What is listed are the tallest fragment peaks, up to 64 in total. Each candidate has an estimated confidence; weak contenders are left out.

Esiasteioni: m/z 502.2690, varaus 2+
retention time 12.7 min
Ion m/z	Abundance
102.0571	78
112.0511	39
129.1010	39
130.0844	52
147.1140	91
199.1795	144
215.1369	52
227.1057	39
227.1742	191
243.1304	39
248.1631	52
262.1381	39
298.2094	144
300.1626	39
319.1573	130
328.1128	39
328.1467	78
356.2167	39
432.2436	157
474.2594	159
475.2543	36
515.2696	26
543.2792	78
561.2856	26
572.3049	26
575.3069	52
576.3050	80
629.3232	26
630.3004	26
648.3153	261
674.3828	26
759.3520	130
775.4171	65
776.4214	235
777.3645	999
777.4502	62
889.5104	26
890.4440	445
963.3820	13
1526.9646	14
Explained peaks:
| m/z | ion |
|---|---|
| 147.1140 | y1 |
| 262.1381 | y2 |
| 319.1573 | y3 |
| 432.2436 | y4 |
| 561.2856 | y5 |
| 648.3153 | y6 |
| 777.3645 | y7 |
| 890.4440 | y8 |
| 227.1742 | b2 |
| 356.2167 | b3 |
| 129.1010 | y1-H2O |
| 130.0844 | y1-NH3 |
| 543.2792 | y5-H2O |
| 630.3004 | y6-H2O |
| 759.3520 | y7-H2O |
| 199.1795 | a2 |
Hits:
  ILESELGDK	near certain
Modified residues: none | Molecular formula: C43H74N10O17 | Error: +0.1 ppm | Bonds covered: 8 of 8 | Neutral mass: 1002.523 Da | Residues the ladder does not order: none

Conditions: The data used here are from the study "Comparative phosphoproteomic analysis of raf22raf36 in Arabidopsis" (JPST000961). The sample was taken from Arabidopsis thaliana. The protease here was trypsin. The instrument in this experiment was TripleTOF 5600.